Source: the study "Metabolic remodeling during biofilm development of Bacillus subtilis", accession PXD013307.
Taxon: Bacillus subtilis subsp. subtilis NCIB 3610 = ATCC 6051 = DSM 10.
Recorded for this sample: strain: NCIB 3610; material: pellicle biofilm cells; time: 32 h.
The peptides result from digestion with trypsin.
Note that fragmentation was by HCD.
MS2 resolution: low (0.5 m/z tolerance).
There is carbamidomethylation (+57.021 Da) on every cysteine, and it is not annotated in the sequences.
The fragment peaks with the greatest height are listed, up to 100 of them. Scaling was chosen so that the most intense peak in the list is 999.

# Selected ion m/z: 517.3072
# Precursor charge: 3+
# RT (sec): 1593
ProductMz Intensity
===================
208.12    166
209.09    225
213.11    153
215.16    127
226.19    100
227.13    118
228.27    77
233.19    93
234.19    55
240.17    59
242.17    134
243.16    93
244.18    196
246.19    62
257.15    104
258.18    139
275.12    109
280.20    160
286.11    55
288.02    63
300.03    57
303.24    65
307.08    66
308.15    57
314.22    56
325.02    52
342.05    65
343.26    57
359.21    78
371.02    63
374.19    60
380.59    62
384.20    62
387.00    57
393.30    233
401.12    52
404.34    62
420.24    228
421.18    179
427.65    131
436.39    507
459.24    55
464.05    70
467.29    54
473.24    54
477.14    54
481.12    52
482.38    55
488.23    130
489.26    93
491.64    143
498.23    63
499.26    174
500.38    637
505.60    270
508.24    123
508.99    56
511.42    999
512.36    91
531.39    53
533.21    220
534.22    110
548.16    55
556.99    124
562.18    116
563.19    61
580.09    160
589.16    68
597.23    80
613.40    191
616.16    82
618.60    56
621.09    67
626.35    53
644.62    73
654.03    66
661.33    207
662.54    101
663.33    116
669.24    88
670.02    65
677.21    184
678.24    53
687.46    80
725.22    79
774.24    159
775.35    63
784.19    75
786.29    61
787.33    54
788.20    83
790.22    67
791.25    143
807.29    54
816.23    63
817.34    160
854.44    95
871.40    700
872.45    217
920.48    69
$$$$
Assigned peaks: y2 (275.12), y3 (374.19), y4 (488.23), y5 (616.16), y6 (687.46), y7 (774.24), y8 (871.40), y8++ (436.39), y9++ (500.38), y10++ (556.99), y11++ (613.40), b2 (226.19), y2-H2O (257.15), y2-NH3 (258.18), b2-H2O (208.12), b2-NH3 (209.09), b4-H2O (420.24), p-H2O+++ (511.42), y7 iso1 (775.35), y8 iso1 (872.45)
Leading candidate: QPVLIKPSAQNVQK
P(correct): 0.99
Also possible: -
PTMs: none | Error: +0.6 ppm | Explained intensity: 41% | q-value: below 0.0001 | Species: Bacillus subtilis | Observed mass: 1548.900 Da | Stretches of unproven order: Q1-P2, Q13-K14